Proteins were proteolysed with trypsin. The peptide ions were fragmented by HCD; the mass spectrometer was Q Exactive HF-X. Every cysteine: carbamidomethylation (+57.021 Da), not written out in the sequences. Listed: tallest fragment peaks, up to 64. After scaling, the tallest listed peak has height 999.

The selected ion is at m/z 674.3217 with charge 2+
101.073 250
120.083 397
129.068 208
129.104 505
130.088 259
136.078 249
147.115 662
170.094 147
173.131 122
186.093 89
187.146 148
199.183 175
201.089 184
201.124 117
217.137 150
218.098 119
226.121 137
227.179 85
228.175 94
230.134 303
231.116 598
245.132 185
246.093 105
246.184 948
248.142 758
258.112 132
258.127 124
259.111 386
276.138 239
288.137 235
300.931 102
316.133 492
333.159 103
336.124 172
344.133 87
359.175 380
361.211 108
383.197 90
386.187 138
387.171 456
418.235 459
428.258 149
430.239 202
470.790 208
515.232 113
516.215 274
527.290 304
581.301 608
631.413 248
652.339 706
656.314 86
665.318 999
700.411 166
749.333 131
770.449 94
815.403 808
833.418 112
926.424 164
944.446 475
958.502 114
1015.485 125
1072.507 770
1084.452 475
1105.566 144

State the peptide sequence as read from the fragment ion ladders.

Precursor m/z 674.3217, charge 2+, neutral mass 1346.629 Da.

The y ions, taken from the C-terminus, build up from water plus a proton (19.018):
y1 147.115: +128.097 = K
y2 246.184: +99.069 = V
y3 361.211: +115.027 = D
y4 418.235: +57.024 = G
y5 581.301: +163.066 = Y
y6 652.339: +71.038 = A
y7 815.403: +163.064 = Y
y8 944.446: +129.043 = E
y9 1015.485: +71.039 = A
y10 1072.507: +57.022 = G
Subtract the last y ion from the whole peptide (MH+): 275.13 = a gap that may be F + Q, or K + M(+15.99) (this step gives no order)

Reading from the N-terminal end, the b series starts at a proton (1.007):
b2 276.138: +275.131 = a gap that may be F + Q, or K + M(+15.99) (this step gives no order)
b3 333.159: +57.021 = G

What the steps support is [gap 275.131]GAEYAYGDVK; they leave the rest open.

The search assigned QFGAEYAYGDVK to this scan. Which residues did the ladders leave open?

275.131 Da is QF, whose residues add up to 275.127.
Peptide mass: 1346.614 Da (calculated).

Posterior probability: 99%
Labelled peaks: 101.073 (a1), 120.083 (imm F), 129.068 (internal GA), 129.104 (y1-H2O), 130.088 (y1-NH3), 136.078 (imm Y), 147.115 (y1), 201.089 (internal AE), 228.175 (y2-H2O), 246.184 (y2), 248.142 (a2), 258.112 (internal GAE), 258.127 (b2-H2O), 259.111 (b2-NH3), 276.138 (b2), 316.133 (b3-NH3), 333.159 (b3), 336.124 (internal YGD), 361.211 (y3), 386.187 (b4-H2O), 387.171 (b4-NH3), 418.235 (y4), 515.232 (b5-H2O), 516.215 (b5-NH3), 581.301 (y5), 652.339 (y6), 665.318 (precursor-H2O++), 749.333 (b7-H2O), 815.403 (y7), 944.446 (y8), 1015.485 (y9), 1072.507 (y10), 1084.452 (b10-H2O)